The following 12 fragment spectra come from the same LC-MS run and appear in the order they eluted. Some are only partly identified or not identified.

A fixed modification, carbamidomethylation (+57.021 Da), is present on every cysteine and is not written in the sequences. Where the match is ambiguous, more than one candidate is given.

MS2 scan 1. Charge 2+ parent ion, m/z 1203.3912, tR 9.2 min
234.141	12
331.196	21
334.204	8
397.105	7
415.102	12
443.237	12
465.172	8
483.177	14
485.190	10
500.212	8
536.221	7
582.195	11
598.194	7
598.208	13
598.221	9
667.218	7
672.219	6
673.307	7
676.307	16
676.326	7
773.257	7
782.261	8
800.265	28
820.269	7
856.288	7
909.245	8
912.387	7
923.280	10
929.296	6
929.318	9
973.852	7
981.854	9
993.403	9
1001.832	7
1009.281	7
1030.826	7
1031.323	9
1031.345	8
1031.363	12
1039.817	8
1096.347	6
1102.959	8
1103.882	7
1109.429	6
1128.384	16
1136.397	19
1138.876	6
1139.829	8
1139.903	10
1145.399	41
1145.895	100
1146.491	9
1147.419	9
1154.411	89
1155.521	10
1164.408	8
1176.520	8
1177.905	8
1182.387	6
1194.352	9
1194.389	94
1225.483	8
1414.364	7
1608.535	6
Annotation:
234.141 y2
331.196 y3
676.307 y6
993.403 y9
1030.826 y18++
1138.876 y20++
483.177 b4
598.208 b5
800.265 b7
929.318 b8
909.245 b16++
981.854 y18-H3PO4++
465.172 b4-H2O
667.218 b6-H2O
782.261 b7-H2O
1154.411 precursor-H3PO4++
1194.389 precursor-H2O++
1031.323 y18++ 13C
Peptide: ESEHDSDES[Phospho]SDDDSDSEEPSK - toss-up; alternatively ESEHDSDESS[Phospho]DDDSDSEEPSK - toss-up; alternatively ESEHDSDESSDDDS[Phospho]DSEEPSK - long shot
The fragments leave the site open.

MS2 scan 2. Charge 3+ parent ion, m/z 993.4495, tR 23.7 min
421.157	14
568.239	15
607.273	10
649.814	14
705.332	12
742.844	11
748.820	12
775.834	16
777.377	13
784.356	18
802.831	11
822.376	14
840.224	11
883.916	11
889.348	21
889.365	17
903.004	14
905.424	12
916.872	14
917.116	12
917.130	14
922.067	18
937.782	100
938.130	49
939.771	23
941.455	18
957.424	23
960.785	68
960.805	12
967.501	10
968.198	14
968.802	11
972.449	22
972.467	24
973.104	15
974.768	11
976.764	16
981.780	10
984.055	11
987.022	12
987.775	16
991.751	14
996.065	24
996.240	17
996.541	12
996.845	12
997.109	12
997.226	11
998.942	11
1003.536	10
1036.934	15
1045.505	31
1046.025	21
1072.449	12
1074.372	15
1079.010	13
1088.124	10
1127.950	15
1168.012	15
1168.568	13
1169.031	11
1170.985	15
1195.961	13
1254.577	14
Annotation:
1045.505 y19++
421.157 b3
889.365 b7
607.273 b10++
784.356 b13++
775.834 b13-NH3++
1168.568 b21-H3PO4++
960.785 precursor-H3PO4+++
987.775 precursor-NH3+++
Peptide: S[Phospho]PRPQQDPARPQEPTM[Oxidation]PPPETPSEGR - toss-up

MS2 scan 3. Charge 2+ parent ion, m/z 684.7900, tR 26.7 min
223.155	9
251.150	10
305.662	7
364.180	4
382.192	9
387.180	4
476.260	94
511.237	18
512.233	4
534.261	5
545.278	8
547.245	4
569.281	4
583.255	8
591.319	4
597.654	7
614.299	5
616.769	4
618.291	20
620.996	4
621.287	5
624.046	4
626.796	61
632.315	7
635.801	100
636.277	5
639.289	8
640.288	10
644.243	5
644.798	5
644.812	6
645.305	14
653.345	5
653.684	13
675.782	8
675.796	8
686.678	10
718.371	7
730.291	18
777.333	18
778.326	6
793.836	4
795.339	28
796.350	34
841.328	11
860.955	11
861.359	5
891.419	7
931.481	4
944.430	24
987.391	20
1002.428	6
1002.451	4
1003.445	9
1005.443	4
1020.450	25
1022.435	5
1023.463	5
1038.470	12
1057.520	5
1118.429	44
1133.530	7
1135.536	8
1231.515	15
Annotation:
476.260 y4
730.291 y6
987.391 y8
1118.429 y9
1231.515 y10
251.150 b2
382.192 b3
511.237 b4
639.289 b5
545.278 y5-H3PO4
632.315 y6-H3PO4
841.328 y7-NH3
1020.450 y9-H3PO4
1133.530 y10-H3PO4
364.180 b3-H2O
795.339 b7-H3PO4
223.155 a2
635.801 precursor-H3PO4++
675.782 precursor-H2O++
Peptide: HLMEQSS[Phospho]PGFR - very likely; alternatively HLMEQS[Phospho]SPGFR - long shot
The fragments leave the site open.
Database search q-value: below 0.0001

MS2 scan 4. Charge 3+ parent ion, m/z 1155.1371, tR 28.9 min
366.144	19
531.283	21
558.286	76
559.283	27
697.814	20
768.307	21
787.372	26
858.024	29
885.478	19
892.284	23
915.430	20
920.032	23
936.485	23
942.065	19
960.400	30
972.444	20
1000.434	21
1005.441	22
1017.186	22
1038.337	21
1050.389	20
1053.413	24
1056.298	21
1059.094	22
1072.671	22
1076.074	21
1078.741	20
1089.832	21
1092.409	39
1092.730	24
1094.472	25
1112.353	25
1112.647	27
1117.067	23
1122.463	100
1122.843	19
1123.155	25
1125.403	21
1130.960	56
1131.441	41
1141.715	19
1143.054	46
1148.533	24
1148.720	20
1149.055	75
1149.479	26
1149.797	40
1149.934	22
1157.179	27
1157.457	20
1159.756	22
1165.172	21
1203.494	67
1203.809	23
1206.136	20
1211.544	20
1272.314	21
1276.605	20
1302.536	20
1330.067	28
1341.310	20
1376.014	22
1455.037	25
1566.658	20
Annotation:
558.286 y5
1130.960 y21++
960.400 b8
1203.494 b10
1122.463 precursor-H3PO4+++
1149.479 precursor-NH3+++
Peptide: REESPM[Oxidation]DVDQPSPSAQDTQS[Phospho]IAS[Phospho]DGTPQGEK - long shot; alternatively REESPM[Oxidation]DVDQPS[Phospho]PSAQDTQSIAS[Phospho]DGTPQGEK - long shot; alternatively REESPM[Oxidation]DVDQPSPSAQDTQSIAS[Phospho]DGT[Phospho]PQGEK - long shot
The fragments leave the site open.

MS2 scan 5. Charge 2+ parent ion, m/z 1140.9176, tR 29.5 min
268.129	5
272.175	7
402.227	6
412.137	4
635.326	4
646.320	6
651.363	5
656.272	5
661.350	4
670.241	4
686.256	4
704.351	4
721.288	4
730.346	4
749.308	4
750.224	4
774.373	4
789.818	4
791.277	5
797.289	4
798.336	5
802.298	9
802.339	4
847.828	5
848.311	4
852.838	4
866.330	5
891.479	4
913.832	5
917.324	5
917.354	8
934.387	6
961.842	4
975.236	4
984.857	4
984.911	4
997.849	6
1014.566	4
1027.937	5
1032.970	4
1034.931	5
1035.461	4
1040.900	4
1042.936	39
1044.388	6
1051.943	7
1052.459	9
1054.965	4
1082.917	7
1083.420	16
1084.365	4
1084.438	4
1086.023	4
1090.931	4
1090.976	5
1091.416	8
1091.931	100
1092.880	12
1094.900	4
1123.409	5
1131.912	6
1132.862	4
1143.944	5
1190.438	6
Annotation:
272.175 y2
635.326 y5
802.298 y6
917.354 y7
1190.438 y10
1084.365 y18++
646.320 b6
1091.416 b9
704.351 y6-H3PO4
934.387 y8-H3PO4
848.311 b15-H3PO4++
1091.931 precursor-H3PO4++
1131.912 precursor-H2O++
Peptide: LSSSDRYS[Phospho]DASDDS[Phospho]FSEPR - toss-up; alternatively LSSSDRYS[Phospho]DASDDSFS[Phospho]EPR - long shot; alternatively LSSSDRY[Phospho]SDASDDS[Phospho]FSEPR - long shot; alternatively LS[Phospho]SSDRYSDASDDS[Phospho]FSEPR - long shot
The fragments leave the site open.

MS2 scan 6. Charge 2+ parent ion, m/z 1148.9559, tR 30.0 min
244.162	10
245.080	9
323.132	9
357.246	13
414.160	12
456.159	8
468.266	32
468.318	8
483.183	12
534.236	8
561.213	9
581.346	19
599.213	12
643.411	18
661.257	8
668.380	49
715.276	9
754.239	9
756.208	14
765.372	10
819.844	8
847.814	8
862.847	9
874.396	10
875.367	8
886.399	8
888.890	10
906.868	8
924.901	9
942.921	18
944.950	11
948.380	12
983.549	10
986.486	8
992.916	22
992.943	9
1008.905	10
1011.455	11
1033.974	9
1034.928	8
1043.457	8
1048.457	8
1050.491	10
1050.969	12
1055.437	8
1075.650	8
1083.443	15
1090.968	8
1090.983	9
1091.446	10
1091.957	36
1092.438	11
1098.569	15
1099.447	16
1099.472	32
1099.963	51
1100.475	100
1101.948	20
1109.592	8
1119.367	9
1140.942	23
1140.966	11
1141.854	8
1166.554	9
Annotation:
468.266 y4
581.346 y5
668.380 y6
1091.446 y19++
1099.963 precursor-H3PO4++
Peptide: DEASEQSDEEDS[Phospho]VQSLHGVR - toss-up; alternatively DEASEQS[Phospho]DEEDSVQSLHGVR - long shot; alternatively DEAS[Phospho]EQSDEEDSVQSLHGVR - long shot
The fragments leave the site open.

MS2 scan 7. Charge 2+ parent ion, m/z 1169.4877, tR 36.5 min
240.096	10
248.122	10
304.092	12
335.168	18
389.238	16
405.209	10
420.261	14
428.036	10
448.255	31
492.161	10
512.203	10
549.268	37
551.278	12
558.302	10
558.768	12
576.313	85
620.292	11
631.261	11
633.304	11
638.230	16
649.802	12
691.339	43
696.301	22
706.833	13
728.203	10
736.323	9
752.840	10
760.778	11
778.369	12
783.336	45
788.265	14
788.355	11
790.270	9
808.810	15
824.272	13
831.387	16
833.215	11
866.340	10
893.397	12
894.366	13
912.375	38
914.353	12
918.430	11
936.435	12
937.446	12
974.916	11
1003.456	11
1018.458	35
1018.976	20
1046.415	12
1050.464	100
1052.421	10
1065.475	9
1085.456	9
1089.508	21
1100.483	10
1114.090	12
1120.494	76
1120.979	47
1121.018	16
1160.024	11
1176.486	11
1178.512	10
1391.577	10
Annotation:
389.238 y3
549.268 y4
696.301 y5
783.336 y6
912.375 y7
1176.486 y9
1391.577 y11
1050.464 y18++
894.366 y7-H2O
1018.458 y18-CH4SO++
335.168 b4-H3PO4
448.255 b5-H3PO4
576.313 b6-H3PO4
691.339 b7-H3PO4
778.369 b8-H3PO4
936.435 b10-H3PO4
1120.494 precursor-H3PO4++
551.278 internal PPLQD
937.446 b10-H3PO4 13C
Peptide: AS[Phospho]PPLQDSASQTYESM[Oxidation]CLEK - near certain
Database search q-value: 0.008

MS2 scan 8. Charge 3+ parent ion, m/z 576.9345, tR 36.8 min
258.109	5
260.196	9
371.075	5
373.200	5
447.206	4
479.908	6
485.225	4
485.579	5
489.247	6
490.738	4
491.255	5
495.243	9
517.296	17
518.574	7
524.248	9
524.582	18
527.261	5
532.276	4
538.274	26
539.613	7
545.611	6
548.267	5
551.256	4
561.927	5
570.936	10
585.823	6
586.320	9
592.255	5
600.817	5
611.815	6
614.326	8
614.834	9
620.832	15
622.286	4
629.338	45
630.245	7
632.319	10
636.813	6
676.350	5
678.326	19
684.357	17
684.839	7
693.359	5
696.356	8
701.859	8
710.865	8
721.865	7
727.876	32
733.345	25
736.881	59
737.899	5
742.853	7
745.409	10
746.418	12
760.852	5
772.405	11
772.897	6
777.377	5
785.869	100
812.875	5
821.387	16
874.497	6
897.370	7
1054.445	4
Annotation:
260.196 y2
517.296 y4
632.319 y5
745.409 y6
678.326 y11++
785.869 y13++
524.248 y13+++
821.387 y14++
585.823 y10-H3PO4++
629.338 y11-H3PO4++
693.359 y12-H3PO4++
733.345 y12-H2O++
736.881 y13-H3PO4++
772.405 y14-H3PO4++
812.875 y14-NH3++
570.936 precursor-H2O+++
258.109 internal QE
Peptide: SASQSS[Phospho]LDKLDQELK - very likely; alternatively SASQS[Phospho]SLDKLDQELK - long shot
The fragments leave the site open.
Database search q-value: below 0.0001

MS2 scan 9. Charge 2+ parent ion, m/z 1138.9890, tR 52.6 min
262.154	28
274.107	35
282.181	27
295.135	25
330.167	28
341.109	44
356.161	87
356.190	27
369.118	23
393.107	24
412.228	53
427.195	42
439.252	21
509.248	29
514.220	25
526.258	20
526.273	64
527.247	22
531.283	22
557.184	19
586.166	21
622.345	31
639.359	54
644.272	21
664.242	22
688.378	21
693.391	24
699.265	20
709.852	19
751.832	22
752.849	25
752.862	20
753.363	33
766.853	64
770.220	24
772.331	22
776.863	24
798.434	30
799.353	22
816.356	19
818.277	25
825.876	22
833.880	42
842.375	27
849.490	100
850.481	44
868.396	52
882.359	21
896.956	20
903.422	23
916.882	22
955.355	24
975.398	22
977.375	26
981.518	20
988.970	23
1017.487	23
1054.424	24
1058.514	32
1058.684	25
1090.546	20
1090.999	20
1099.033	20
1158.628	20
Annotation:
412.228 y3
526.273 y4
639.359 y5
849.490 y7
882.359 y14++
356.161 b3
427.195 b4
514.220 b5
509.248 y4-NH3
916.882 y15-H2O++
1054.424 b10-H3PO4
356.190 internal INQ
Peptide: [Gln->pyro-Glu]-QLMASPS[Phospho]QDMEM[Oxidation]PLINQHK - likely; alternatively [Gln->pyro-Glu]-QLMAS[Phospho]PSQDMEM[Oxidation]PLINQHK - long shot; alternatively [Gln->pyro-Glu]-QLMAS[Phospho]PSQDM[Oxidation]EMPLINQHK - long shot
The fragments leave the site open.

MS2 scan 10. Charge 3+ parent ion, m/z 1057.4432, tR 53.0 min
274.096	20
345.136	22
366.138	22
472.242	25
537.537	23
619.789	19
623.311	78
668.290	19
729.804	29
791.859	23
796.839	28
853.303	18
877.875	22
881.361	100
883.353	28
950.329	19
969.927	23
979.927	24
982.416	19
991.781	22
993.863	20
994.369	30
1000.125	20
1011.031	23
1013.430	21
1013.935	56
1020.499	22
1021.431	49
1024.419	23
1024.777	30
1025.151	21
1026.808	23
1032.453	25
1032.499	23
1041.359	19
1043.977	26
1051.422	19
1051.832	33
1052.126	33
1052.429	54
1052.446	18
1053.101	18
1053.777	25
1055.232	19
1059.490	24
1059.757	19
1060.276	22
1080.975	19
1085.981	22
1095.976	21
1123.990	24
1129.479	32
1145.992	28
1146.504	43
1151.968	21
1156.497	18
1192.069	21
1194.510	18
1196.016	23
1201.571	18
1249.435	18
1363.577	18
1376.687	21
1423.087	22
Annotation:
881.361 y7
982.416 y8
1129.479 y9
883.353 b8
668.290 b12++
877.875 b17++
1021.431 b20++
796.839 b15-H2O++
1085.981 b21-H2O++
1024.777 precursor-H3PO4+++
Peptide: S[Phospho]PVSFSPTDHSLSTSSGSSIFTPEYDDSR - toss-up

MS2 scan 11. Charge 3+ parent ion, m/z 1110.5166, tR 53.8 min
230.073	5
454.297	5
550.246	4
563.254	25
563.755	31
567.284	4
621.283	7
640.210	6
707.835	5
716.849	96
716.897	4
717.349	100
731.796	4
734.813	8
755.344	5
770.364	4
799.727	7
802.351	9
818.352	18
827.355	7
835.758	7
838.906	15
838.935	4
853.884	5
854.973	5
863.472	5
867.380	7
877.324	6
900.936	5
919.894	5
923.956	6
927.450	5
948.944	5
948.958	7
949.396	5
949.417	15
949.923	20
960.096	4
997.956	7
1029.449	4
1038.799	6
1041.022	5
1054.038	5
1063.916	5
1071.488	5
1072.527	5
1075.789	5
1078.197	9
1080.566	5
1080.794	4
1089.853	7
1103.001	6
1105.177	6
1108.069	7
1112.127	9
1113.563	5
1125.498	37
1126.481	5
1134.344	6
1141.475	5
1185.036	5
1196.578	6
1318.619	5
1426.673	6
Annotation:
802.351 y8
1125.498 y11
563.254 y11++
716.849 y14++
838.906 y16++
827.355 b16++
949.417 b18++
1103.001 b21++
1318.619 y13-NH3
707.835 y14-H2O++
818.352 b16-H2O++
948.958 b19-H3PO4++
550.246 internal PPEPE
563.755 y11++ 13C
717.349 y14++ 13C
949.923 b18++ 13C
Peptide: VGGVS[Phospho]PEEHPAPEVSTPFPPLPPEPEGGGEEK - long shot; alternatively VGGVSPEEHPAPEVS[Phospho]TPFPPLPPEPEGGGEEK - long shot; alternatively VGGVSPEEHPAPEVST[Phospho]PFPPLPPEPEGGGEEK - long shot
The fragments leave the site open.

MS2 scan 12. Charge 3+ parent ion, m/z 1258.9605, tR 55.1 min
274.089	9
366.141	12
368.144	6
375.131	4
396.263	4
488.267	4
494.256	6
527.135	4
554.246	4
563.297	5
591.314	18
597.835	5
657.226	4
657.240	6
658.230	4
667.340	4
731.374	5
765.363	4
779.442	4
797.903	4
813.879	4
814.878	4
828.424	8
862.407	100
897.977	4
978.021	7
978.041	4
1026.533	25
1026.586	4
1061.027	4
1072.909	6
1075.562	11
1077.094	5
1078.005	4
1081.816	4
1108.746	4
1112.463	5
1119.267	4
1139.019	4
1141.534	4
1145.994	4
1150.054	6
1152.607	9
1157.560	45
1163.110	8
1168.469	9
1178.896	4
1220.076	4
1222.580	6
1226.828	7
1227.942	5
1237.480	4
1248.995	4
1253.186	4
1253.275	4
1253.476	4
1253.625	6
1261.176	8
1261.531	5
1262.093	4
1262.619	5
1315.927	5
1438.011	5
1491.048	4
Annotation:
765.363 y15++
813.879 y16++
862.407 y17++
1157.560 y23++
667.340 b13++
731.374 b15++
828.424 b17++
1026.533 b21++
779.442 b17-H3PO4++
1253.275 precursor-NH3+++
494.256 internal PPDAL
591.314 internal PPPDAL
Peptide: PKPGT[Phospho]PPPSALPLGAPPPDALPPGPTPEDSPSLETGSR - long shot; alternatively KPPGT[Phospho]PPPSALPLGAPPPDALPPGPTPEDSPSLETGSR - long shot; alternatively KPPGTPPPS[Phospho]ALPLGAPPPDALPPGPTPEDSPSLETGSR - long shot

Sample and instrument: The sample analysed here came from Homo sapiens. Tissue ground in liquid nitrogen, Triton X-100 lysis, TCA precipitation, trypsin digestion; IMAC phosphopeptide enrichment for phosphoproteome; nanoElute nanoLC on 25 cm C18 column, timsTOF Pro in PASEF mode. Enzymatic digestion was performed using trypsin.